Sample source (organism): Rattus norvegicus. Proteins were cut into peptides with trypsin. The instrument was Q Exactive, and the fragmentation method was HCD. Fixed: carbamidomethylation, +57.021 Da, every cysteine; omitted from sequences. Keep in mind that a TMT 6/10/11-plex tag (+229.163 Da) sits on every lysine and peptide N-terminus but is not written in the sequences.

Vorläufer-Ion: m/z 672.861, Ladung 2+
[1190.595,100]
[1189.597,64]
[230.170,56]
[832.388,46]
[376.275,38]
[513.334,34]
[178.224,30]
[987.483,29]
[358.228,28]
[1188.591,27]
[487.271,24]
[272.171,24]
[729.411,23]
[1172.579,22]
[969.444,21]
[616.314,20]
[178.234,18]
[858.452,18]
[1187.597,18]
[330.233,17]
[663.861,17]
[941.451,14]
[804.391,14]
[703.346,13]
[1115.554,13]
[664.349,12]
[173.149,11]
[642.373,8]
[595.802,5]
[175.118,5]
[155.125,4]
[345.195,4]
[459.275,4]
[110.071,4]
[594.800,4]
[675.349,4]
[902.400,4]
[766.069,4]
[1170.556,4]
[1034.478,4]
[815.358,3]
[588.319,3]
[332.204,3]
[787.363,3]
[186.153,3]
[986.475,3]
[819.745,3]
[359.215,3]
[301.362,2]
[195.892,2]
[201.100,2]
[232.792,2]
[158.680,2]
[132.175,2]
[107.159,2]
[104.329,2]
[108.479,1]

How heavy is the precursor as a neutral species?
1343.707 Da, i.e. (m/z − 1.00728) × 2.

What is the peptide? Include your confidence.
1) QEESEHK (confident)

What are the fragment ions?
[(376.275, "y1 +K"), (513.334, "y2 +H"), (642.373, "y3 +E"), (729.411, "y4 +S"), (858.452, "y5 +E"), (358.228, "b1 +Q"), (487.271, "b2 +E"), (616.314, "b3 +E"), (703.346, "b4 +S"), (832.388, "b5 +E"), (969.444, "b6 +H"), (815.358, "b5-NH3"), (330.233, "a1"), (459.275, "a2"), (588.319, "a3"), (675.349, "a4"), (804.391, "a5"), (941.451, "a6"), (663.861, "precursor-H2O^2+"), (664.349, "precursor-NH3^2+"), (110.071, "immonium H"), (230.170, "whole tag")]

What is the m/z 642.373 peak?
For m/z 642.373, the assignment is y3: the last 3 residues (EHK), charge 1+.

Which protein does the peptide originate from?
Protein O-GlcNAcase (Oga, Q8VIJ5), residues 472 to 478 (other genes whose proteins hold it: 1).

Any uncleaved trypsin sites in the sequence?
No, none.

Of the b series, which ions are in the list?
b1, b2, b3, b4, b5 and b6.